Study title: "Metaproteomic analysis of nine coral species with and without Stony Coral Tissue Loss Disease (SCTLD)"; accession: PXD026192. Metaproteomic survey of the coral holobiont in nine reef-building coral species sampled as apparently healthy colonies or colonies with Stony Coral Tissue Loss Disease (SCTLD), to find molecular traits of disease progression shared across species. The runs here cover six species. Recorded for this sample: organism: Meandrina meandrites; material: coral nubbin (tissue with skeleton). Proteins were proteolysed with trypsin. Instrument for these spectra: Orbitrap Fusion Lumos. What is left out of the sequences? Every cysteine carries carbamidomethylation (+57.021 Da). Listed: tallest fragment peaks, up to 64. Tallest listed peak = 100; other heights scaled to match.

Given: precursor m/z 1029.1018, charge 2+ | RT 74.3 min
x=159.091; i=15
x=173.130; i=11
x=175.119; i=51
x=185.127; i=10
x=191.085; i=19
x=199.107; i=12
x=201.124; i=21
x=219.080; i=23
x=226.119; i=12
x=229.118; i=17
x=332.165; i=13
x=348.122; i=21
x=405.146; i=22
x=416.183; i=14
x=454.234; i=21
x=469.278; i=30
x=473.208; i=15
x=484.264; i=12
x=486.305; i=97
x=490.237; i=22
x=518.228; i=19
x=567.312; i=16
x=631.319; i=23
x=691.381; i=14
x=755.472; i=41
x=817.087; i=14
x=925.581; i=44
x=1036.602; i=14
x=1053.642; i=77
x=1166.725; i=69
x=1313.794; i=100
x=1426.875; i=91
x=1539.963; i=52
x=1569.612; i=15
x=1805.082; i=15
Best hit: M(ox)AEGLLLFIQGLGLVPTLR
Assignment confidence: 0.99
Molecular formula: C95H161N23O25S; Monoisotopic mass: 2056.1755 Da; Error: +6.6 ppm; Matched intensity: 76%; Backbone bonds with an ion: 12 of 18; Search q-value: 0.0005; Neutral mass: 2056.189 Da; Order not fixed by the main ion series: M1-A2, G11-L12, G13-V15, P16-L18
Annotated peaks: y1 (175.12) | a2 (191.09) | internal-PT (199.11) | b2 (219.08) | b3 (348.12) | b4 (405.15) | y4-NH3 (469.28) | y4 (486.31) | b5 (518.23) | b6-CH4SO (567.31) | b6 (631.32) | y7 (755.47) | y9 (925.58) | y10 (1053.64) | y11 (1166.73) | y12 (1313.79) | y13 (1426.88) | y14 (1539.96)